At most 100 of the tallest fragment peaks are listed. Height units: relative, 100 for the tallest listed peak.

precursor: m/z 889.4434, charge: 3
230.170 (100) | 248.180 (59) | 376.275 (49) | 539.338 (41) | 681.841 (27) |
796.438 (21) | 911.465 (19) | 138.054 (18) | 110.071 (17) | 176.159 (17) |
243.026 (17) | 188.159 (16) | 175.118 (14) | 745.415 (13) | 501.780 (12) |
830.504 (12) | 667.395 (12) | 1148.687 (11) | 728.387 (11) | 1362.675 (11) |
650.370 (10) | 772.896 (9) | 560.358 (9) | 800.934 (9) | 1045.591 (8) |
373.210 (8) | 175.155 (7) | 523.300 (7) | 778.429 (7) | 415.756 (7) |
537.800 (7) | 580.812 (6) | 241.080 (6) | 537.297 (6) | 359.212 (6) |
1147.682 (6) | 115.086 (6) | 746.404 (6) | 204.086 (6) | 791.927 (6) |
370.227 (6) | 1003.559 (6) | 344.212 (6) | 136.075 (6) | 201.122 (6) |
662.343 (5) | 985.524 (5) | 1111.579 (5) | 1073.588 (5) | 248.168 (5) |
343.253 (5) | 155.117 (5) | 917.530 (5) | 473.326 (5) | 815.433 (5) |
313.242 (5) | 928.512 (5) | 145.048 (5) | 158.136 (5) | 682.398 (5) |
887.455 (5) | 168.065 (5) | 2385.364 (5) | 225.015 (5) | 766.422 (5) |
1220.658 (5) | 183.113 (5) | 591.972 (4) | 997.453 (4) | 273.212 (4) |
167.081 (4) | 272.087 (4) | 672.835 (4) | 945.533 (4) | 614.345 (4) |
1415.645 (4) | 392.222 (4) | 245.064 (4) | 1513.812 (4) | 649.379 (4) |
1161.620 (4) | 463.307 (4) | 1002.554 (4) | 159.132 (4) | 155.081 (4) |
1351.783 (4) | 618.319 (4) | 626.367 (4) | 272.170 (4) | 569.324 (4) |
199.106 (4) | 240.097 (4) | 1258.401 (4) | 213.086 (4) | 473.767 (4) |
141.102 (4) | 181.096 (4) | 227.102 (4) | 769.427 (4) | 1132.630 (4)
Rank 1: [TMT6plex]-RTGSNISGASSDIS[Phospho]LDEQYK[TMT6plex]
Chance of being right: 65%
Alternatives: [TMT6plex]-RTGSNISGASS[Phospho]DISLDEQYK[TMT6plex], probability 30%
Localization is not certain.
Source protein: Oxysterol-binding protein 1 (OSBP, P22059); Residues: 376-395; Organism: Homo sapiens; Measured neutral mass: 2665.308 Da
Annotated peaks under the best match: 230.17 tag ion; 376.28 y1; 539.34 y2; 681.84 b12^2; 796.44 y4; 911.47 y5; 745.42 b5; 501.78 b8^2; 667.40 y3; 728.39 b5-17; 1362.68 b12; 650.37 y3-17; 772.90 b14-98^2; 1045.59 a9; 373.21 b5^2; 778.43 y4-18; 537.80 b9^2 isotope; 580.81 b10^2; 537.30 b9^2; 136.08 immonium Y; 985.52 b8-17; 1073.59 b9; 917.53 a7; 672.84 b12-18^2; 945.53 b7; 614.35 b4-17; 1002.55 b8

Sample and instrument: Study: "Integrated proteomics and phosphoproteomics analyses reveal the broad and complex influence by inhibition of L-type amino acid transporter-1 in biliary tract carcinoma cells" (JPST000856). Organism of origin: Homo sapiens. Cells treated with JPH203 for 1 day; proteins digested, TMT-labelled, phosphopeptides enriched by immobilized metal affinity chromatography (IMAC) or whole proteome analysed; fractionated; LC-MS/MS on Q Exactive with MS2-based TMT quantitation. Conditions of this sample: strain: KKU-213; material: biliary tract cancer cells; extract: IMAC phosphopeptide enrichment. The protein sample was treated with trypsin for digestion. MS instrument: Q Exactive.